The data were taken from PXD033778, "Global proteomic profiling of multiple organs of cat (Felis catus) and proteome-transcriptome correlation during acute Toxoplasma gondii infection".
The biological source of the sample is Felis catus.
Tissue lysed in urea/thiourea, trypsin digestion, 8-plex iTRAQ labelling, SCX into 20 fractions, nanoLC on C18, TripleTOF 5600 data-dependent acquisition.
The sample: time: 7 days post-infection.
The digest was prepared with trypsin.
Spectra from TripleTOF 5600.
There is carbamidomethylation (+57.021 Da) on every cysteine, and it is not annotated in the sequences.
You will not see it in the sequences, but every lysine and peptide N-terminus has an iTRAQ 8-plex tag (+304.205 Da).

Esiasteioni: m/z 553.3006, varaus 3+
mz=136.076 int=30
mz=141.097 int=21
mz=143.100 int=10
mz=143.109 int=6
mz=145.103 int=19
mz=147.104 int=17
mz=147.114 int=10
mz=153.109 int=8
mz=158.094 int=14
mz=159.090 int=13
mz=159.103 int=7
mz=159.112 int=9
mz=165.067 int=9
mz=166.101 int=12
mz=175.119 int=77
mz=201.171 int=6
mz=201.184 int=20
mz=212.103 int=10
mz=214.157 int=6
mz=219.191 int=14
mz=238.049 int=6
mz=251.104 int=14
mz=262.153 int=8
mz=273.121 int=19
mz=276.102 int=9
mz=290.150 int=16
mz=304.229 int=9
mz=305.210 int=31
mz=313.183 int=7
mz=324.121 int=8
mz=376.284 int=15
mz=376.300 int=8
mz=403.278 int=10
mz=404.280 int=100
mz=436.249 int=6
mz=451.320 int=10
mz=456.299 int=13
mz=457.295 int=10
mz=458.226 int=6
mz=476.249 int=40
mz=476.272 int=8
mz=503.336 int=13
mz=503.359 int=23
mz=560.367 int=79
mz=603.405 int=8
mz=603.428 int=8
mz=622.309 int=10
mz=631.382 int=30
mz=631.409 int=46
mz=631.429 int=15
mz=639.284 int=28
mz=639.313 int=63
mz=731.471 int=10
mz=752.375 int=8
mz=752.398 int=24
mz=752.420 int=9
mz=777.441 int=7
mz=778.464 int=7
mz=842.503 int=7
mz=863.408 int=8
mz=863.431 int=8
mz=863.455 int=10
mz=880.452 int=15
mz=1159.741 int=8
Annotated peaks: [(404.280, "b1"), (560.367, "b3"), (175.119, "y1"), (639.313, "y5"), (631.409, "b4"), (476.249, "y4"), (136.076, "imm Y"), (752.398, "y6"), (503.359, "b2"), (273.121, "y2-NH3"), (290.150, "y2"), (376.284, "a1"), (880.452, "y7"), (158.094, "y1-NH3"), (251.104, "internal YS"), (276.102, "internal M[Oxidation]Q"), (863.431, "y7-NH3"), (842.503, "b6-CH4SO")]
Candidate: VVGAM[Oxidation]QLYSVDR (near certain)
Calculated monoisotopic mass: 1656.8812 Da
Error: -0.7 ppm
Explained intensity: 54%
Bonds covered: 10 of 11
Order taken from the database: S9-V10